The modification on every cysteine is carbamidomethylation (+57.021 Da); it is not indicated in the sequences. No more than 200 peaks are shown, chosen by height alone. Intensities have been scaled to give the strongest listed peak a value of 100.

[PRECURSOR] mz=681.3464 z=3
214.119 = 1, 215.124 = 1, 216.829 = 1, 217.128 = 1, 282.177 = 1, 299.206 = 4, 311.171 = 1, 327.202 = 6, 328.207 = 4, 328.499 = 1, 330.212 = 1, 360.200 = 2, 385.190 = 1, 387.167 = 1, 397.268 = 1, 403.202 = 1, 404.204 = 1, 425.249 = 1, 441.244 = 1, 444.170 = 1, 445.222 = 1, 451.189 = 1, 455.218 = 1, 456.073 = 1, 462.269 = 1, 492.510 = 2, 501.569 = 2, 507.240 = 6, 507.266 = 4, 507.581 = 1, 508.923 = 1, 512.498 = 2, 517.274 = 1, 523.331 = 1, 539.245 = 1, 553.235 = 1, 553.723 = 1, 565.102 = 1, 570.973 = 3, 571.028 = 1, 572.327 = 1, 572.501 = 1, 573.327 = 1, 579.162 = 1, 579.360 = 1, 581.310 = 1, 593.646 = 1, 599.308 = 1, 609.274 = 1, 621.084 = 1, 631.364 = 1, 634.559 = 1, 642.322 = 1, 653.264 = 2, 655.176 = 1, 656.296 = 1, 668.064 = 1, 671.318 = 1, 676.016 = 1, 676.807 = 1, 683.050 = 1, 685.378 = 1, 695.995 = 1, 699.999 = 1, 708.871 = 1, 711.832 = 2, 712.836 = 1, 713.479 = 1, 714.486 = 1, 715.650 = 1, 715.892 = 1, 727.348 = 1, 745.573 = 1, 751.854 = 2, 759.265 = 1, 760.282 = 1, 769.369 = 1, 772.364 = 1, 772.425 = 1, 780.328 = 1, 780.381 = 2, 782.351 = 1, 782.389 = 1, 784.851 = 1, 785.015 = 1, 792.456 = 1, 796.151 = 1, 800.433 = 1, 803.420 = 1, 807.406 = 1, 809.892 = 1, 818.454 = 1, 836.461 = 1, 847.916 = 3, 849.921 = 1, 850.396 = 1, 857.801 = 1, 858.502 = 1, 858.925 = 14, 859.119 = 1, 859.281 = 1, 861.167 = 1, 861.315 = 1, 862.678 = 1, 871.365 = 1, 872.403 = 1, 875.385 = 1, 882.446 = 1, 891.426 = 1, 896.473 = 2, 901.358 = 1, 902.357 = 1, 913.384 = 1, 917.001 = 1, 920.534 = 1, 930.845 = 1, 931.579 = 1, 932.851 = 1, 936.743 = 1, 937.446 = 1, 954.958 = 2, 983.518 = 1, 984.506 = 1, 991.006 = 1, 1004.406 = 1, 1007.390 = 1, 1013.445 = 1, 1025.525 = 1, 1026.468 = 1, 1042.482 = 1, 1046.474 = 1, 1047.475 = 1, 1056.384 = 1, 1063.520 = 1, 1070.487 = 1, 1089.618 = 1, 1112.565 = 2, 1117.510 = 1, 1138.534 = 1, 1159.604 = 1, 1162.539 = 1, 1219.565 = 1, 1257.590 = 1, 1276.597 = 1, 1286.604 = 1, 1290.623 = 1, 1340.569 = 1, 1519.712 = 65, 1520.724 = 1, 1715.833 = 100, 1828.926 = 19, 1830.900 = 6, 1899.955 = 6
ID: AAAIPVPFGTAHECLFGAGR - 0.99
Modified residues: only the fixed ones | Calculated mass: 2041.0204 Da | Mass error: -1.5 ppm | Intensity explained: 60% | Cleavages seen: 11 of 19 | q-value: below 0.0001 | Protein: Quinone oxidoreductase (CCNA_01640, A0A0H3C737) | Observed mass: 2041.017 Da
Ions assigned:
  360.20 y4
  507.27 y5
  780.38 y7
  455.22 y8²⁺
  1046.47 y9
  1117.51 y10
  1519.71 y14
  809.89 y15²⁺
  1715.83 y16
  1828.93 y17
  1899.96 y18
  214.12 b3
  327.20 b4
  523.33 b6
  891.43 y8-H2O
  1257.59 y12-H2O
  751.85 y14-NH3²⁺
  299.21 a4
  1520.72 y14 iso1

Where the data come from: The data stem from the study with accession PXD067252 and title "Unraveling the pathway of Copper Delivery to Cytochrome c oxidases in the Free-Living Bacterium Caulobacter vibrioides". The sample was taken from Caulobacter vibrioides NA1000. Sample conditions: strain: NA1000; material: whole cells. The proteins had been digested by trypsin. Source instrument: timsTOF Pro.